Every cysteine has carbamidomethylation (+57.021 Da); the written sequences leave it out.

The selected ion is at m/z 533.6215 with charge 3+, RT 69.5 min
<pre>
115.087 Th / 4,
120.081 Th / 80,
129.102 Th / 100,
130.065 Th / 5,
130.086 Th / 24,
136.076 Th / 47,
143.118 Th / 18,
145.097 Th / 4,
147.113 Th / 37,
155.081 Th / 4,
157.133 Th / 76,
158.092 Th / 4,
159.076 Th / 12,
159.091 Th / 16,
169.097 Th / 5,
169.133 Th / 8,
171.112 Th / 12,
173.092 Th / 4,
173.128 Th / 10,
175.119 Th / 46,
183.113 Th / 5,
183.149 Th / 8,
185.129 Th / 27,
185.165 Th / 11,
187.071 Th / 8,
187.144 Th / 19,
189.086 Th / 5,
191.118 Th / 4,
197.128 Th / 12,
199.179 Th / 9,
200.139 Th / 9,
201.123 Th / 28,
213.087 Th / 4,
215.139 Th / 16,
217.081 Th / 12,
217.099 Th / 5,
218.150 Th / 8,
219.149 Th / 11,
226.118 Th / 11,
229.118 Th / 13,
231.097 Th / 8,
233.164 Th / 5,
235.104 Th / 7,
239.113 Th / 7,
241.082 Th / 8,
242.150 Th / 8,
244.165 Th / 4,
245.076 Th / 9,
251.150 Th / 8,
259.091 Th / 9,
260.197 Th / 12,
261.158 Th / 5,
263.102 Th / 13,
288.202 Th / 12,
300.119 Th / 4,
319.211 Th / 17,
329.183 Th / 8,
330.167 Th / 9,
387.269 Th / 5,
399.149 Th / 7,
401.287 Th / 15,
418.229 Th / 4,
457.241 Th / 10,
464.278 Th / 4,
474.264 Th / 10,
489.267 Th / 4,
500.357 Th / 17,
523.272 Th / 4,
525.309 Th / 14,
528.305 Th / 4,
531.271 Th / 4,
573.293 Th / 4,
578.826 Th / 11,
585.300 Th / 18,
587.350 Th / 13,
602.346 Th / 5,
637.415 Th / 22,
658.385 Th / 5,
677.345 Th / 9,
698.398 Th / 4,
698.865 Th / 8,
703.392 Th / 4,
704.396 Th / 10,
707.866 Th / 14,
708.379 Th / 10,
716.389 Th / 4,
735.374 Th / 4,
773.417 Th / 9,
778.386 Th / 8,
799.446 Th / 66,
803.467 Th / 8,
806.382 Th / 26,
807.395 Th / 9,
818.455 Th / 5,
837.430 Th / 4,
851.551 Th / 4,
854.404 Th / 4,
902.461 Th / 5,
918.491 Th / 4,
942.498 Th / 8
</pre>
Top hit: AIEETGAKPWDLIR (99%)
Mods: none | Formula: C72H115N19O22 | Theoretical neutral mass: 1597.8464 Da | Intensity explained: 23% | Bonds covered: 8 of 13 | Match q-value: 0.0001 | Source protein: AB hydrolase-1 domain-containing protein (PANT1444_LOCUS14426, A0A7S0HTZ8) | Location: 229-242 | Species: Phaeocystis antarctica | Precursor neutral mass: 1597.843 Da
Fragment ions:
- y1, 175.119
- y2, 288.202
- y3, 401.287
- y6, 799.446
- y7++, 464.278
- y9++, 528.305
- y10++, 578.826
- y12++, 707.866
- b2, 185.129
- y1-NH3, 158.092
- y12-H2O++, 698.865
- a2, 157.133
- imm. W, 159.091

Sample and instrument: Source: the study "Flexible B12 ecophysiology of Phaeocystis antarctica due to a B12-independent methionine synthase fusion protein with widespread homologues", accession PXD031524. Sample from Phaeocystis antarctica. Proteins were digested with trypsin. Spectra were acquired on Q Exactive.